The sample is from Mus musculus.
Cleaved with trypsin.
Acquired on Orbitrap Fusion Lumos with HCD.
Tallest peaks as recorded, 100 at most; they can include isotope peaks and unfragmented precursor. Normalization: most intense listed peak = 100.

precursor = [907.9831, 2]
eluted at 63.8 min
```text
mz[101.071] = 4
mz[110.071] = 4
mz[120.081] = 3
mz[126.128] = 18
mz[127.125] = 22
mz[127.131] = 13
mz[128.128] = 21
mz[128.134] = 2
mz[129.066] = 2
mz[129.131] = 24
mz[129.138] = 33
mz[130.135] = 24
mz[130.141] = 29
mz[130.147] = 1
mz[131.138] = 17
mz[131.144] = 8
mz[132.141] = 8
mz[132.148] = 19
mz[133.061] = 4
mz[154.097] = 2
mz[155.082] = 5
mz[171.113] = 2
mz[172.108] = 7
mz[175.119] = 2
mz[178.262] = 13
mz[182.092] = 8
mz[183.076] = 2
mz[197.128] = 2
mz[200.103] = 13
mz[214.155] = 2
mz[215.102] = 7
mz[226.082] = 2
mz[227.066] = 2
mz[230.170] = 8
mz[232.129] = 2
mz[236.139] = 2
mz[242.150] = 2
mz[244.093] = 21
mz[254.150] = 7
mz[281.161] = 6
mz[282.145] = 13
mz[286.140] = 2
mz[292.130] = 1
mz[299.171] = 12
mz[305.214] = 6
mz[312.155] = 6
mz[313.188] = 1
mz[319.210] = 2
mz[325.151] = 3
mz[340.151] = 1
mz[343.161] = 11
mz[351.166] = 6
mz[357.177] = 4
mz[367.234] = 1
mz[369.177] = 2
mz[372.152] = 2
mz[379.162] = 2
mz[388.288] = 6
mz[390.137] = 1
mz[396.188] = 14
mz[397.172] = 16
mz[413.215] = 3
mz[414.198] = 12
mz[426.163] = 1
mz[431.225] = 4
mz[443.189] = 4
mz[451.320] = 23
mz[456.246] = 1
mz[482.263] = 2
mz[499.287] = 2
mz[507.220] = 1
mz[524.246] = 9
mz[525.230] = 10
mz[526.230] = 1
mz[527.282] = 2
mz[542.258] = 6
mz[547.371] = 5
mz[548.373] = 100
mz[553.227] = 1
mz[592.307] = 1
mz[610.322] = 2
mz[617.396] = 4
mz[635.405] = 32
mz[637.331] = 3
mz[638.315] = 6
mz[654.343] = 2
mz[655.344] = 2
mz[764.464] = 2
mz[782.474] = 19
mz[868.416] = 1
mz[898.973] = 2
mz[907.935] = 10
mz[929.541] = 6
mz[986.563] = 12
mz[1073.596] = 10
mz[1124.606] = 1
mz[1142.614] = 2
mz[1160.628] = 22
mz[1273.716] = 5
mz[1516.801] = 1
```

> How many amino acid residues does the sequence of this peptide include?
The peptide is 14 residues long.

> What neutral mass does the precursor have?
1813.952 Da, calculated as (m/z − 1.00728) × 2.

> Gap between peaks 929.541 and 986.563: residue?
The gap amounts to 57.022; the matching residue is glycine (G) at residue mass 57.021.

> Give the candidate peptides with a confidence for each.
QAVDQISSGFFSPK(tmtpro), very high, 99%

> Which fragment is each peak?
a1 at 101.071; imm F at 120.081; reporter at 126.128; reporter at 127.125; reporter at 127.131; reporter at 128.128; reporter at 128.134; reporter at 129.131; reporter at 129.138; reporter at 130.135; reporter at 130.141; reporter at 130.147; reporter at 131.138; reporter at 131.144; reporter at 132.141; reporter at 132.148; int(AV) at 171.113; a2 at 172.108; b2-H2O at 182.092; b2-NH3 at 183.076; b2 at 200.103; int(QI-CO) at 214.155; int(VD) at 215.102; int(QI) at 242.150; int(DQ) at 244.093; b3-H2O at 281.161; b3-NH3 at 282.145; int(AVD) at 286.140; int(SGF) at 292.130; b3 at 299.171; tag ion at 305.214; int(VDQ) at 343.161; int(DQI) at 357.177; int(SSGF) at 379.162; b4-H2O at 396.188; b4-NH3 at 397.172; b4 at 414.198; y1 at 451.320; int(VDQI) at 456.246; b5-H2O at 524.246; b5-NH3 at 525.230; b5-NH3+i at 526.230; b5 at 542.258; y2 at 548.373; y3-H2O at 617.396; y3 at 635.405; b6-H2O at 637.331; b6-NH3 at 638.315; y4-H2O at 764.464; y4 at 782.474; b9-H2O at 868.416; precursor-H2O^2 at 898.973; y5 at 929.541; y6 at 986.563; y7 at 1073.596; y8-H2O at 1142.614; y8 at 1160.628; y9 at 1273.716; y11 at 1516.801